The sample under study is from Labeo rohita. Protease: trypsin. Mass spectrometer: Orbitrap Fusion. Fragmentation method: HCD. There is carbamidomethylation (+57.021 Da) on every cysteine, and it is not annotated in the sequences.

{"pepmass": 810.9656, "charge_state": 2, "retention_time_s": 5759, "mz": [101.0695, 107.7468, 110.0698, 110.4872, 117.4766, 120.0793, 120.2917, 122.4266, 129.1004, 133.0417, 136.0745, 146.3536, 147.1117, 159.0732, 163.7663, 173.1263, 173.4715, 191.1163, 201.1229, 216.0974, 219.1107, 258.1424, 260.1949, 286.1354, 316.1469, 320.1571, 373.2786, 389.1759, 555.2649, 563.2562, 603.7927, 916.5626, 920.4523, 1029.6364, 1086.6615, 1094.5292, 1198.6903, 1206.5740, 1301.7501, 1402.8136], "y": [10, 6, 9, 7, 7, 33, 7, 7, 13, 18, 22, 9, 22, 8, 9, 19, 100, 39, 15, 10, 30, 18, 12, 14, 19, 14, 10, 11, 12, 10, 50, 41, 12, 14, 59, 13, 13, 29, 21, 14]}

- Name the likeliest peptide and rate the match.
  AFTSQGLSELTLLLK [99%]

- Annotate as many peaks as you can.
  * 147.1117 = y1 +K
* 260.1949 = y2 +L
* 373.2786 = y3 +L
* 916.5626 = y8
* 1029.6364 = y9 +L
* 1086.6615 = y10 +G
* 1301.7501 = y12 +SQ
* 1402.8136 = y13 +T
* 219.1107 = b2 +AF
* 320.1571 = b3 +T
* 129.1004 = y1-H2O
* 389.1759 = b4-H2O
* 191.1163 = a2
* 173.1263 = int. LS-CO
* 201.1229 = int. LS
* 216.0974 = int. SQ
* 258.1424 = int. GLS
* 101.0695 = imm Q
* 120.0793 = imm F

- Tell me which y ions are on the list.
  y1, y2, y3, y8, y9, y10, y12 and y13.

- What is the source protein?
  Metalloendopeptidase (H4Q32_000492, A0ABQ8LIK5), residues 631 to 645 (not unique: other genes encoding it, 1).

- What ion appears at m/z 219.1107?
  m/z 219.1107: b2, the first 2 residues (AF), charge 1+.